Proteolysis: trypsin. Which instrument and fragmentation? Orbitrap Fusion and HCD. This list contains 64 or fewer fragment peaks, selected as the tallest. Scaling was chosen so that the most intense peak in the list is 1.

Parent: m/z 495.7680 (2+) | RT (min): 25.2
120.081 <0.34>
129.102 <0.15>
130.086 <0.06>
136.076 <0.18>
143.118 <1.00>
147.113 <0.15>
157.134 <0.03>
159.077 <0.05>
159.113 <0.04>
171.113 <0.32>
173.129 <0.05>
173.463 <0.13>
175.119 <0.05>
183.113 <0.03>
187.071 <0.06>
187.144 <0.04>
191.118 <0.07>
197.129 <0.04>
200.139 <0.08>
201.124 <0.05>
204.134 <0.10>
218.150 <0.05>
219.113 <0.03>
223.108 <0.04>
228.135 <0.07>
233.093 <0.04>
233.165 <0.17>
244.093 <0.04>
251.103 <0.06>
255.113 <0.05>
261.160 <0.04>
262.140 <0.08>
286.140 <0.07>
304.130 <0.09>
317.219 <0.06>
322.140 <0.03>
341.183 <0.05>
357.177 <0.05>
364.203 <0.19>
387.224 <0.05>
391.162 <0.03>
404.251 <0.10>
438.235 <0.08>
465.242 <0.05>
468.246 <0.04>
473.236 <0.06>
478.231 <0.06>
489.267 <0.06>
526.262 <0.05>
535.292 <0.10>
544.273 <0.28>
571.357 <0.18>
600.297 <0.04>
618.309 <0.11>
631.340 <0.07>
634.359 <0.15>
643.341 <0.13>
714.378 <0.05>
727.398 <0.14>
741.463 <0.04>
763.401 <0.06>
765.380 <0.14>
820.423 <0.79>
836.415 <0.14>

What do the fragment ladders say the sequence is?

For precursor m/z 495.7680 and charge 2+: neutral mass 989.521 Da.

y series, C-terminal residue first, counted from water plus a proton (19.018):
y1 147.113: +128.095 = K
y2 204.134: +57.021 = G
y3 317.219: +113.085 = L/I
y4 404.251: +87.032 = S
y5 535.292: +131.041 = M
y6 634.359: +99.067 = V
y7 763.401: +129.042 = E
y8 820.423: +57.022 = G
From the end of the y ladder to the whole peptide (MH+): 170.11 = a gap that may be A + V, or G + L/I (this step gives no order)

b-ion ladder, read starting at the N-terminus, from a single proton (1.007):
b2 171.113: +170.106 = a gap that may be A + V, or G + L/I (this step gives no order)
b3 228.135: +57.022 = G
b4 357.177: +129.042 = E

That gives <gap 170.106>GEVMSLGK; these steps do not settle the rest. L is written for L/I.

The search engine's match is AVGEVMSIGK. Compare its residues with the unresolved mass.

170.106 Da is AV, whose residues add up to 170.106.
Calculated mass 989.522 Da; observed 989.521 Da.

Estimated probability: 99%
Fragment matches: 129.102 y1-H2O | 130.086 y1-NH3 | 143.118 a2 | 147.113 y1 | 159.077 GE-CO internal | 171.113 b2 | 173.129 SI-CO internal | 183.113 SI-H2O internal | 187.071 GE internal | 200.139 a3 | 201.124 SI internal | 204.134 y2 | 228.135 b3 | 286.140 VGE internal | 317.219 y3 | 357.177 b4 | 387.224 y4-NH3 | 404.251 y4 | 438.235 b5-H2O | 535.292 y5 | 634.359 y6 | 763.401 y7 | 820.423 y8